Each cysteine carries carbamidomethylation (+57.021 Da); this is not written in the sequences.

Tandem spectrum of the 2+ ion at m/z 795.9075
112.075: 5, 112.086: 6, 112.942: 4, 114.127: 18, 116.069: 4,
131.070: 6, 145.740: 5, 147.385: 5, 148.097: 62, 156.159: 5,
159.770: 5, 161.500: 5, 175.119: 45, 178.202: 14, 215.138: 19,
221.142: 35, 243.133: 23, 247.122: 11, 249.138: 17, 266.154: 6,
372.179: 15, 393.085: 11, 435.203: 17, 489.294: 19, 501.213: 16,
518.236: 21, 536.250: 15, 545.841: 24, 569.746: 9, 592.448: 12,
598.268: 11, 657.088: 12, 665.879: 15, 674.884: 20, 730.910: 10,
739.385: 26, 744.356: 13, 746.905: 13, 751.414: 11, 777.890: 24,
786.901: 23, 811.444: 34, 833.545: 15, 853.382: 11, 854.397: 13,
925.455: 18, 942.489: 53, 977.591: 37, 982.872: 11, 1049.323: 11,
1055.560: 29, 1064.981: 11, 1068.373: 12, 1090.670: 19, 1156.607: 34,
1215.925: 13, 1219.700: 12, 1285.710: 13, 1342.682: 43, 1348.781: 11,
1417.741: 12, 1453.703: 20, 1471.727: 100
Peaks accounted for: y1 (175.12) | y7 (811.44) | y8 (942.49) | y9 (1055.56) | y10 (1156.61) | y12 (1342.68) | y13 (1471.73) | b2 (249.14) | b4 (435.20) | b5 (536.25) | y8-NH3 (925.46) | y13-H2O (1453.70) | b5-H2O (518.24) | a2 (221.14) | precursor-H2O++ (786.90) | internal TI (215.14) | imm. R-NH3 (112.09)
What it could be: {"(+32.06)-SEGETIMSSNMGK(+32.06)R": "probable"}
Mods: a deuterated dimethyl label on the N-terminus and a deuterated dimethyl label on K13 | Chemical formula: C63H103[2H]8N19O24S2 | Monoisotopic mass: 1589.7993 Da | Bond coverage: 7 of 13 | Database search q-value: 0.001 | Protein's organism: Mus musculus | Neutral mass: 1589.800 Da

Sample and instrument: The sample was obtained from Mus musculus. Recorded for this sample: strain: C57BL/6; material: primary cortical neurons (embryonic, 7 days in vitro); medium: neurobasal medium with B27; extract: N-terminal peptide enrichment (TAILS); fraction: fraction 1. Digestion protease: trypsin. Fragmentation by HCD; spectra measured on LTQ Orbitrap.